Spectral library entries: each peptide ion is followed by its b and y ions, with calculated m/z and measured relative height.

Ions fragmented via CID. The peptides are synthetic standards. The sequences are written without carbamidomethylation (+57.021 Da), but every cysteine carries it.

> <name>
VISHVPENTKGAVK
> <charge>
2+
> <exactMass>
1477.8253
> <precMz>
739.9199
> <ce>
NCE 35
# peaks
(374.240 20) y4
(423.738 40) y8²⁺
(437.251 110) b4
(438.732 30) b8²⁺
(502.335 10) y5
(536.319 430) b5
(590.328 30) y11²⁺
(603.382 10) y6
(617.333 20) b12²⁺
(633.844 180) y12²⁺
(666.867 60) b13²⁺
(690.386 30) y13²⁺
(717.425 80) y7
(762.414 10) b7
(943.521 1000) y9
(977.505 10) b9
(1042.589 110) y10
(1105.600 20) b10
(1233.659 20) b12
(1266.680 10) y12
(1332.727 10) b13

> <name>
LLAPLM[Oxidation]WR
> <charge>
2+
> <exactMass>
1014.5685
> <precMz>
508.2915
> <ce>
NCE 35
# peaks
(175.119 10) y1
(227.175 380) b2
(298.213 270) b3
(359.689 300) y5²⁺
(361.198 40) y2
(395.265 1000) b4
(451.749 70) y7²⁺
(621.318 30) y4
(655.385 30) b6
(718.370 890) y5
(789.408 710) y6
(841.464 10) b7
(902.492 10) y7

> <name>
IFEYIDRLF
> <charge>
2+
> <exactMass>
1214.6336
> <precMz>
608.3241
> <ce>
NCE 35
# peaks
(261.160 470) b2
(279.170 180) y2
(332.195 10) y5²⁺
(390.202 320) b3
(435.271 160) y3
(469.243 300) b7²⁺
(478.248 40) y7²⁺
(525.785 590) b8²⁺
(550.298 590) y4
(551.782 170) y8²⁺
(553.266 280) b4
(663.382 520) y5
(666.350 250) b5
(781.377 80) b6
(826.446 650) y6
(937.478 660) b7
(955.488 1000) y7
(1050.562 670) b8
(1102.557 60) y8

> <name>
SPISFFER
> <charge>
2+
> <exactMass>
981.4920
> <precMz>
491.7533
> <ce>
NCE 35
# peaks
(175.119 40) y1
(185.092 80) b2
(298.176 180) b3
(299.653 30) y4²⁺
(304.162 40) y2
(385.208 110) b4
(399.711 170) y6²⁺
(448.237 340) y7²⁺
(451.230 210) y3
(532.277 30) b5
(598.298 390) y4
(679.345 20) b6
(685.330 1000) y5
(798.414 330) y6
(808.388 40) b7

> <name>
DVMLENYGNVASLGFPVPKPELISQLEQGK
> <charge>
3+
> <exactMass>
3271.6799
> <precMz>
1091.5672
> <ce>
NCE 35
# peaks
(346.143 40) b3
(451.751 20) y8²⁺
(459.227 60) b4
(508.293 10) y9²⁺
(574.320 30) y5
(588.270 60) b5
(621.340 20) y11²⁺
(685.388 40) y12²⁺
(702.313 30) b6
(733.914 600) y13²⁺
(783.448 40) y14²⁺
(789.410 120) y7
(831.975 520) y15²⁺
(865.376 170) b7
(902.494 60) y8
(905.509 390) y16²⁺
(922.398 50) b8
(934.020 780) y17²⁺
(990.562 320) y18²⁺
(1016.514 40) b19²⁺
(1034.078 380) y19²⁺
(1036.440 70) b9
(1065.040 140) b20²⁺
(1069.596 770) y20²⁺
(1119.131 230) y21²⁺
(1135.509 190) b10
(1144.621 30) y10
(1176.152 210) y22²⁺
(1186.104 70) b22²⁺
(1204.663 1000) y23²⁺
(1206.546 180) b11
(1241.674 170) y11
(1242.646 170) b23²⁺
(1286.162 100) b24²⁺
(1293.578 160) b12
(1343.216 250) y25²⁺
(1350.191 40) b25²⁺
(1369.769 30) y12
(1406.662 140) b13
(1407.737 590) y26²⁺
(1463.683 70) b14
(1466.821 80) y13
(1529.800 100) y28²⁺
(1535.284 70) b28²⁺
(1563.794 30) b29²⁺
(1610.752 110) b15
(1662.943 40) y15
(1806.873 70) b17

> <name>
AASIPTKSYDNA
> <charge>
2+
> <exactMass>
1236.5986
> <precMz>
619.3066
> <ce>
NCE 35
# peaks
(230.114 30) b3
(343.198 120) b4
(440.250 20) b5
(448.211 50) y8²⁺
(504.753 60) y9²⁺
(517.761 10) b10²⁺
(541.298 90) b6
(548.269 30) y10²⁺
(569.220 30) y5
(574.783 250) b11²⁺
(583.788 40) y11²⁺
(697.315 10) y6
(895.416 1000) y8
(1034.515 40) b10
(1095.532 10) y10

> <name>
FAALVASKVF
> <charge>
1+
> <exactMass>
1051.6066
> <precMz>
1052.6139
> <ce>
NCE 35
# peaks
(403.234 20) b4
(480.282 20) y4
(502.302 60) b5
(551.319 10) y5
(573.340 80) b6
(650.387 20) y6
(660.372 60) b7
(788.466 180) b8
(834.508 10) y8
(887.535 1000) b9
(905.545 10) y9

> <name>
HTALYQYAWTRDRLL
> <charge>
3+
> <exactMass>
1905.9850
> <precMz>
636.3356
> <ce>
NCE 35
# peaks
(239.114 69) b2
(401.287 121) y3
(516.314 34) y4
(586.298 34) b5
(597.325 17) y9²⁺
(618.296 52) b10²⁺
(661.354 34) y10²⁺
(696.346 52) b11²⁺
(714.357 17) b6
(742.886 155) y11²⁺
(753.860 69) b12²⁺
(799.428 207) y12²⁺
(834.946 1000) y13²⁺
(885.470 741) y14²⁺

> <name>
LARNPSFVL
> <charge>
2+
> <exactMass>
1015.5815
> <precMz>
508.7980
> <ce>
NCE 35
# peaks
(231.170 80) y2
(341.230 10) b3
(378.239 30) y3
(393.716 70) b7²⁺
(443.251 1000) b8²⁺
(452.256 30) y8²⁺
(455.272 20) b4
(465.271 10) y4
(562.324 20) y5
(639.357 40) b6
(786.426 220) b7
(832.468 10) y7
(885.494 60) b8

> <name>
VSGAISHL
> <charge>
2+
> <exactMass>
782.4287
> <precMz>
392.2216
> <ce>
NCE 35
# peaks
(132.102 20) y1
(187.108 360) b2
(244.129 20) b3
(269.161 30) y2
(299.171 20) y6²⁺
(315.166 130) b4
(326.674 50) b7²⁺
(342.687 30) y7²⁺
(356.193 170) y3
(428.250 100) b5
(469.277 260) y4
(540.314 50) y5
(597.336 1000) y6
(652.341 40) b7
(684.367 290) y7

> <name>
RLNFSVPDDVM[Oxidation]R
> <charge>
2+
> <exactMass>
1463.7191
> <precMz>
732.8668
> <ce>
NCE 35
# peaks
(421.223 333) y3
(536.250 417) y4
(717.404 250) b6
(929.484 917) b8
(1044.511 1000) b9

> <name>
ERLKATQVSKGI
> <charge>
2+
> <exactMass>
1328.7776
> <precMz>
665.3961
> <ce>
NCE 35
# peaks
(286.151 20) b2
(317.218 50) y3
(399.235 30) b3
(404.250 90) y4
(463.775 20) b8²⁺
(466.282 10) y9²⁺
(503.319 30) y5
(507.291 90) b9²⁺
(527.330 70) b4
(571.338 1000) b10²⁺
(598.367 70) b5
(599.849 560) b11²⁺
(600.875 370) y11²⁺
(631.377 40) y6
(699.415 30) b6
(732.425 40) y7
(803.462 30) y8
(827.473 110) b7
(926.542 270) b8
(931.557 20) y9
(1013.574 100) b9
(1044.641 30) y10

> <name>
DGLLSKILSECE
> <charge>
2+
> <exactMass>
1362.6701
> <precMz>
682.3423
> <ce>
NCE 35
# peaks
(286.140 70) b3
(308.091 270) y2
(399.224 60) b4
(437.134 50) y3
(486.256 40) b5
(524.166 640) y4
(528.800 20) b10²⁺
(539.776 30) y9²⁺
(596.318 30) y10²⁺
(608.816 230) b11²⁺
(614.351 70) b6
(624.829 50) y11²⁺
(637.250 270) y5
(727.435 110) b7
(750.334 90) y6
(840.519 1000) b8
(878.429 60) y7
(927.551 120) b9
(965.461 180) y8
(1056.594 230) b10
(1078.545 80) y9
(1216.624 60) b11